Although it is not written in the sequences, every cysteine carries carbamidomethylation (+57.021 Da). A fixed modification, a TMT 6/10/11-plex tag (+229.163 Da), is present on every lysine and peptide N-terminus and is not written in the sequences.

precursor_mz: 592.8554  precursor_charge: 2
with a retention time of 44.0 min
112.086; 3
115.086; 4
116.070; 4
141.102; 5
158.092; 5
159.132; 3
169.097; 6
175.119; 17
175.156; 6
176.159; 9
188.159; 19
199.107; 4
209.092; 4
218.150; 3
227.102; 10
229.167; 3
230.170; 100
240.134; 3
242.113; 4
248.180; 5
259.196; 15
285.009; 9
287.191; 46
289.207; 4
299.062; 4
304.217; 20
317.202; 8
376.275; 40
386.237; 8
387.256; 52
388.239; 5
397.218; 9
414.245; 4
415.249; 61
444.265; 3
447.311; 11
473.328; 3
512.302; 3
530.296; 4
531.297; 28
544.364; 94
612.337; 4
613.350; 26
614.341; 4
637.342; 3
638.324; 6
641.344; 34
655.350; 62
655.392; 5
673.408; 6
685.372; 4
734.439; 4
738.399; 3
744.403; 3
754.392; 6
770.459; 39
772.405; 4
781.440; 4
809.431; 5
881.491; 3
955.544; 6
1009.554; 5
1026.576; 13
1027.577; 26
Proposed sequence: GQPEPAK
Confidence: 99%
Other possibilities: -
Modifications: only the fixed ones | Formula: C47[13C]8H91N11[15N]2O15 | Error: -0.4 ppm | Matched intensity: 62% | Protein: RNA-binding protein 28 (RBM28, Q9NW13) | Protein positions: 611-617 | Protein's organism: Homo sapiens | Precursor neutral mass: 1183.696 Da | Stretches of unproven order: none
Fragment annotation:
141.102 int. PA-CO
169.097 int. PA
199.107 int. PE-CO
209.092 int. PE-H2O
227.102 int. PE
230.170 tag ion
259.196 a1
287.191 b1
376.275 y1
387.256 a2
415.249 b2
447.311 y2
512.302 b3
544.364 y3
613.350 a4
641.344 b4
655.392 y4-H2O
673.408 y4
738.399 b5
770.459 y5
781.440 a6
809.431 b6
881.491 y6-NH3

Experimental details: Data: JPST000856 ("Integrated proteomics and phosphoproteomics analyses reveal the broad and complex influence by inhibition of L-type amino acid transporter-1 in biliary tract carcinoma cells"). The sample was obtained from Homo sapiens. Sample details: strain: KKU-213; material: biliary tract cancer cells; extract: whole proteome. Protein cleavage by trypsin. Mass spectrometer used: Q Exactive.